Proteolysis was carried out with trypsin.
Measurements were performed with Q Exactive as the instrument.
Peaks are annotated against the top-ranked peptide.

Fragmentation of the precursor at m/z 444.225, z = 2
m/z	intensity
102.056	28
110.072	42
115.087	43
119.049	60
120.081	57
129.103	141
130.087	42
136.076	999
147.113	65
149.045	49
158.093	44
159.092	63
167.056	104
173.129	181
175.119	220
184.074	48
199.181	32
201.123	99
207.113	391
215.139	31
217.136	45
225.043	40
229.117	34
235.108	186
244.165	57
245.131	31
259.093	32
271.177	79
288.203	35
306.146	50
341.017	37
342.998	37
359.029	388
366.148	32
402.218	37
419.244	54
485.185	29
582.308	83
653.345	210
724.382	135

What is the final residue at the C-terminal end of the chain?
R = arginine.

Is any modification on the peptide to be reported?
No modifications to list.

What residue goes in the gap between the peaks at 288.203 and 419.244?
That is a gap of 131.041, so it matches methionine (M) (residue mass 131.040).

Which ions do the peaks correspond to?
{"175.119": "y1", "288.203": "y2", "419.244": "y3", "582.308": "y4", "653.345": "y5", "724.382": "y6", "235.108": "b2", "306.146": "b3", "158.093": "y1-NH3", "271.177": "y2-NH3", "402.218": "y3-NH3", "207.113": "a2", "217.136": "int ML-CO", "245.131": "int ML", "366.148": "int AYM", "136.076": "immonium Y"}

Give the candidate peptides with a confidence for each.
YAAYMLR
Estimated probability: 99%
Close rivals: none

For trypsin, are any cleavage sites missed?
There are none.

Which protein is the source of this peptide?
Glyceraldehyde-3-phosphate dehydrogenase (gpd-1, P54118), residues 41 to 47.